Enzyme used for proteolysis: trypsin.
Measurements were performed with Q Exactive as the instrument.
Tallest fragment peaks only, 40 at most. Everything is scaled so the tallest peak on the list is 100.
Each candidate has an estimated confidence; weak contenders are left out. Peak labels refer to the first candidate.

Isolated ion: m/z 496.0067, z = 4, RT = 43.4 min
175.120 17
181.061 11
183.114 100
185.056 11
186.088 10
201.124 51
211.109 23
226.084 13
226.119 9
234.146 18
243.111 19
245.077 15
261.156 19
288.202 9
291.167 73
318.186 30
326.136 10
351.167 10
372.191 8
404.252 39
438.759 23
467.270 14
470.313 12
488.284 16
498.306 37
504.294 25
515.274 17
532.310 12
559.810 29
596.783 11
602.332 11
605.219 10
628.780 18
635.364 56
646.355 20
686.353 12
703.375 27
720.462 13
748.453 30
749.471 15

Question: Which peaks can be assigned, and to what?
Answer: 234.146 y2, 243.111 internal-QGG, 291.167 y3, 404.252 y4, 438.759 b7^2, 467.270 b8^2, 532.310 y5, 559.810 b10^2, 646.355 y6, 686.353 y7-NH3, 703.375 y7, 748.453 b6

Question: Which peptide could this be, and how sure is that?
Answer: REILHVQGGQC[Carbamidomethyl]GNQIGSK
Match probability: 0.99

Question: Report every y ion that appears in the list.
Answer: y2, y3, y4, y5, y6 and y7.